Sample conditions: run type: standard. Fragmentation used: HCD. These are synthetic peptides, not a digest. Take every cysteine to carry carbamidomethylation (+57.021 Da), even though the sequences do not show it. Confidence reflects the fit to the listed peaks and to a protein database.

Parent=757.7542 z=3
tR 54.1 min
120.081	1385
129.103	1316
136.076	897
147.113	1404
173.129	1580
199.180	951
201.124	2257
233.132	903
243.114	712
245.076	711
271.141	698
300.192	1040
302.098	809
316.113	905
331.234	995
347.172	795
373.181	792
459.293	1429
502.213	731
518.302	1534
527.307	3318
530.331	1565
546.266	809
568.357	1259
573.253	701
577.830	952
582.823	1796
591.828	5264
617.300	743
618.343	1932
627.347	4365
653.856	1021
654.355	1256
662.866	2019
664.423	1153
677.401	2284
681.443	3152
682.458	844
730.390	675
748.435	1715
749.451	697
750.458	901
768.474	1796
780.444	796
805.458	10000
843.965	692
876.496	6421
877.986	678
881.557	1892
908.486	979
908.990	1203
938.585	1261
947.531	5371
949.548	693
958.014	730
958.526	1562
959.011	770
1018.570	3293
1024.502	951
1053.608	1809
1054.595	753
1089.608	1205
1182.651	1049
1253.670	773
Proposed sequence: QGRLLLSLGDEAAAAGAFAQALK
Match confidence: very high
Lower-ranked matches: n/a
Modified residues: none; Molecular formula: C100H167N29O31; Mass error: +1.1 ppm; Bonds covered: 18 of 22; Observed mass: 2270.241 Da
Ions assigned: {"147.113": "y(1)", "331.234": "y(3)", "459.293": "y(4)", "530.331": "y(5)", "677.401": "y(6)", "748.435": "y(7)", "805.458": "y(8)", "876.496": "y(9)", "947.531": "y(10)", "1018.570": "y(11)", "1089.608": "y(12)", "908.990": "y(19)²⁺", "568.357": "b(5)", "681.443": "b(6)", "768.474": "b(7)", "881.557": "b(8)", "938.585": "b(9)", "1053.608": "b(10)", "527.307": "b(10)²⁺", "1182.651": "b(11)", "591.828": "b(11)²⁺", "627.347": "b(12)²⁺", "662.866": "b(13)²⁺", "129.103": "y(1)-H2O", "750.458": "b(7)-H2O", "518.302": "b(10)-H2O²⁺", "582.823": "b(11)-H2O²⁺", "618.343": "b(12)-H2O²⁺", "653.856": "b(13)-H2O²⁺", "654.355": "b(13)-NH3²⁺", "173.129": "internal LS-CO", "201.124": "internal LS", "245.076": "internal DE", "271.141": "internal AQA", "302.098": "internal GDE", "316.113": "internal DEA", "347.172": "internal FAQ", "120.081": "imm F"}